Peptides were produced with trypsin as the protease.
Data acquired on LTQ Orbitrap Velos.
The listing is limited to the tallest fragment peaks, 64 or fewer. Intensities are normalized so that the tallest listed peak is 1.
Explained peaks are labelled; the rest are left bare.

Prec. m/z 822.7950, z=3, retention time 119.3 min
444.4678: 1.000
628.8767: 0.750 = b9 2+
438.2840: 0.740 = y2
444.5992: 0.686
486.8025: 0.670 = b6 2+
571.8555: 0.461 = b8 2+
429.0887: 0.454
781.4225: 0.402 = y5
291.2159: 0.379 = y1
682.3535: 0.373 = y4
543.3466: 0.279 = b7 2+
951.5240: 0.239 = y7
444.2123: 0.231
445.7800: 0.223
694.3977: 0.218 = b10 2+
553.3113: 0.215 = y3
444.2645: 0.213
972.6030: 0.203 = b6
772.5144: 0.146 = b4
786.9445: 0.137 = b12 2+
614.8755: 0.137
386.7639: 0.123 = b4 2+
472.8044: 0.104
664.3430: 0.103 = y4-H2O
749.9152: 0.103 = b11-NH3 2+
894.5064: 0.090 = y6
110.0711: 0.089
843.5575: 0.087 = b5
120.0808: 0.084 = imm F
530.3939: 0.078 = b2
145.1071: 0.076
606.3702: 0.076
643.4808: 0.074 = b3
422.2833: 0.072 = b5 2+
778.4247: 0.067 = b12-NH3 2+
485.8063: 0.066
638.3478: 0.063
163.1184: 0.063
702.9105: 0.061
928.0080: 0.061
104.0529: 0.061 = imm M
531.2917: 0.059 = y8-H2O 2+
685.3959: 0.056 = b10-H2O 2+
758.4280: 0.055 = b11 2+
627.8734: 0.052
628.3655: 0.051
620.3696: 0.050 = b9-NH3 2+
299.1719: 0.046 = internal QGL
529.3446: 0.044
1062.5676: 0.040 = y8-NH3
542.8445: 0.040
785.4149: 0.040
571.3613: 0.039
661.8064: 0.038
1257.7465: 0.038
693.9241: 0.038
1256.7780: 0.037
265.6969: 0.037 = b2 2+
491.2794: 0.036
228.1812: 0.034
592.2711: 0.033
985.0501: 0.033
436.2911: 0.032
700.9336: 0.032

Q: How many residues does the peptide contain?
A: 18 residues.

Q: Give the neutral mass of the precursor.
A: 2465.363 Da, calculated as (m/z − 1.00728) × 3.

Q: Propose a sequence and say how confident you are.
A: [iTRAQ4plex]-LK[iTRAQ4plex]LEAELGNMQGLVEDFK[iTRAQ4plex] (prob. 99%)

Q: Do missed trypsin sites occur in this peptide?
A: 1 altogether: after K2.

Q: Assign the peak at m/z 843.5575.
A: Ion: b5. m/z: 843.5575. Corresponds to the first 5 residues (LKLEA), charge 1+.